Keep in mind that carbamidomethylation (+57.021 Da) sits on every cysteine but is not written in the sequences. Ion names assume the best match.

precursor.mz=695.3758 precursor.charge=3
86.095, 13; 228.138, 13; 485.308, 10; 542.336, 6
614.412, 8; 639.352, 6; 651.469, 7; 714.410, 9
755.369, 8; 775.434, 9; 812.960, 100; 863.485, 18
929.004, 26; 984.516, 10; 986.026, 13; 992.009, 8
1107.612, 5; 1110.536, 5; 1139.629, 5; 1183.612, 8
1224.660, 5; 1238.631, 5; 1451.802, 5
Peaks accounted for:
* 614.412 = y5
* 812.960 = y13^2
* 863.485 = y14^2 +T
* 929.004 = y15^2 +M
* 986.026 = y16^2 +N
* 228.138 = b2 +LN
Best match: LNMTPEEAERWIVNLIR
Match confidence: 90%
Competing matches: none
PTMs: none
Chemical formula: C92H150N26O27S
Monoisotopic mass: 2083.0884 Da
Share of listed intensity explained: 59%
Order not fixed by the main ion series: P5-I12, V13-R17

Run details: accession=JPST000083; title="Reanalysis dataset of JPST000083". Taxon: Homo sapiens. The sample: strain: 414C2 induced pluripotent stem cell line; material: cells. Proteins were proteolysed with trypsin. Which instrument? TripleTOF 5600.